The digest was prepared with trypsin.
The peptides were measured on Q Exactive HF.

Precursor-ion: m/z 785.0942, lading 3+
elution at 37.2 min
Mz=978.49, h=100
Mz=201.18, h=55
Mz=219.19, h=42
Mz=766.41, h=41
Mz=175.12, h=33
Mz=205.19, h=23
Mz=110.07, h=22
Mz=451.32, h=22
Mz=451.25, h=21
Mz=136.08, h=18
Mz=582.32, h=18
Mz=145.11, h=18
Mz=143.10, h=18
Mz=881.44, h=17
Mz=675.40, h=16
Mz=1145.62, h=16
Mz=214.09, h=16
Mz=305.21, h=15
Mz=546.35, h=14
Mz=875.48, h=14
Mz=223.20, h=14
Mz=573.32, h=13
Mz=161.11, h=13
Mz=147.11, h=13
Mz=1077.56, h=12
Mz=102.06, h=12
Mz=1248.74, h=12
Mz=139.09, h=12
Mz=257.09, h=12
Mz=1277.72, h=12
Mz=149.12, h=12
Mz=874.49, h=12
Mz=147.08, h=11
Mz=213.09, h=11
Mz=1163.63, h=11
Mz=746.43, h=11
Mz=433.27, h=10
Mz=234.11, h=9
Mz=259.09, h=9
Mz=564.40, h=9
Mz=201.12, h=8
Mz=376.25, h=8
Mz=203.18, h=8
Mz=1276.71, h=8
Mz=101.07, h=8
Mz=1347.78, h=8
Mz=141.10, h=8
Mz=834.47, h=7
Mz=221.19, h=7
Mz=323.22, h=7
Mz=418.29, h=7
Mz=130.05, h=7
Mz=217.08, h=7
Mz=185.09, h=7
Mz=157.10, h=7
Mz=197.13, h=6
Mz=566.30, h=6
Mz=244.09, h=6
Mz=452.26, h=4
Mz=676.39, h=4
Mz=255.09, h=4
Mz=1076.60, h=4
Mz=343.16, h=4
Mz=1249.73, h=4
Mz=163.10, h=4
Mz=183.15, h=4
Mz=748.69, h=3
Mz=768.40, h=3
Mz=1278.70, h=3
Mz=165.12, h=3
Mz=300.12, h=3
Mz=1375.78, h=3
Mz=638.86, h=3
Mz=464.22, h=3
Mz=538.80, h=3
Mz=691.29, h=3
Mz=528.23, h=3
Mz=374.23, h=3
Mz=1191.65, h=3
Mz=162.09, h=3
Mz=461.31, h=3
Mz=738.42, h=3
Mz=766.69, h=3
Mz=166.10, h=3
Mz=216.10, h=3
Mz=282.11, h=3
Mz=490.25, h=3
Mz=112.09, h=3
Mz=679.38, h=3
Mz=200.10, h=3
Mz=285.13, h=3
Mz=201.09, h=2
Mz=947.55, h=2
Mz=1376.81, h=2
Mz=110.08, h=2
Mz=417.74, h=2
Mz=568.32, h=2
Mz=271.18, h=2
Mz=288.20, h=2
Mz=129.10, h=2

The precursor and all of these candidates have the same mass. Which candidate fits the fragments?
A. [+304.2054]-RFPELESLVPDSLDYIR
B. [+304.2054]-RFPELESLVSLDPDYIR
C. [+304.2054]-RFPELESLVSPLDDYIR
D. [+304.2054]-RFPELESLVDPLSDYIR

[+304.2054]-RFPELESLVPDSLDYIR, candidate A.

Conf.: confident, 99%
Marked peaks: y(8) 978.49, y(6) 766.41, y(1) 175.12, immonium Y 136.08, b(7)^2 582.32, y(7) 881.44, b(7)-H2O 1145.62, whole tag 305.21, b(7)-H2O^2 573.32, y(9) 1077.56, immonium E 102.06, b(7) 1163.63, b(8) 1276.71, b(4) 834.47, y(4) 566.30, b(6) 1076.60, int. PDS 300.12, b(9) 1375.78, b(8)^2 638.86, b(6)^2 538.80, int. PDSLD 528.23, b(1) 461.31, int. PDS-H2O 282.11, immonium R-NH3 112.09, y(5) 679.38, b(5) 947.55, b(4)^2 417.74, y(2)-NH3 271.18, y(2) 288.20